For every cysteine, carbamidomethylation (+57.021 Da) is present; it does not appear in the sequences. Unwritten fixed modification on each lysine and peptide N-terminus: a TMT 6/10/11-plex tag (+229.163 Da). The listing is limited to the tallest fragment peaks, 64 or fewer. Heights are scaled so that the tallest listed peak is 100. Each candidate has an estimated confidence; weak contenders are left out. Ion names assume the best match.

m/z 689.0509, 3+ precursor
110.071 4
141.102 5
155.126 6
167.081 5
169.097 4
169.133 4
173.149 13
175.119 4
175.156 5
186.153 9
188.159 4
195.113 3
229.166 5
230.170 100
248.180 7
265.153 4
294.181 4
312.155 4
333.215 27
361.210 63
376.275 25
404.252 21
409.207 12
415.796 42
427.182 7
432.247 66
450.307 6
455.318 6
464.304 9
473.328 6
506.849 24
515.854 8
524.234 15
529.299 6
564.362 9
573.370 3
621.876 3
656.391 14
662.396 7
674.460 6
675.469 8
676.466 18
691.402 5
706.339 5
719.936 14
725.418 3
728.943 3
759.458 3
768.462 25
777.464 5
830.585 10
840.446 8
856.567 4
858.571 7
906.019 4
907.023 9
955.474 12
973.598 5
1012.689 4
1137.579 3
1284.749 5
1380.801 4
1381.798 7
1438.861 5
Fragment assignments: 376.275 [y1], 830.585 [y3], 415.796 [y3^2+], 361.210 [b1], 432.247 [b2], 529.299 [b3], 725.418 [b5], 840.446 [b6], 955.474 [b7], 450.307 [y4-H3PO4^2+], 1012.689 [y5-H3PO4], 506.849 [y5-H3PO4^2+], 564.362 [y6-H3PO4^2+], 621.876 [y7-H3PO4^2+], 1438.861 [y9-H3PO4], 719.936 [y9-H3PO4^2+], 768.462 [y10-H3PO4^2+], 1137.579 [b9-H3PO4], 333.215 [a1], 404.252 [a2], 656.391 [parent-H3PO4^3+], 141.102 [int AP-CO], 169.097 [int AP], 195.113 [int PP], 294.181 [int PPV], 312.155 [int PVD], 409.207 [int PPVD], 427.182 [int PVDD], 455.318 [int PK], 524.234 [int PPVDD], 230.170 [whole tag]
Match: MAPPVDDLS(+79.97)PKK (99%)
Formula: C81[13C]12H157N17[15N]3O27PS; Mass error: +0.5 ppm; Intensity explained: 73%; Backbone bonds with an ion: 8 of 11; Protein match: PHD finger protein 3 (PHF3, Q92576)

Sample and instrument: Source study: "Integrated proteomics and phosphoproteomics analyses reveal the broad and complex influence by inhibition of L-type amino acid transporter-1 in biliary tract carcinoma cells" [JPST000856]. Sample organism: Homo sapiens. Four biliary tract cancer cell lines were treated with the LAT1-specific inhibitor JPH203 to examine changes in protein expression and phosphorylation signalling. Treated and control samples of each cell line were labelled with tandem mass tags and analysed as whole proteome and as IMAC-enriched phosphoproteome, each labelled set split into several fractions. Experimental condition: strain: HuCCT1; material: biliary tract cancer cells; extract: IMAC phosphopeptide enrichment. Cleavage enzyme: trypsin. Note that the instrument was Q Exactive.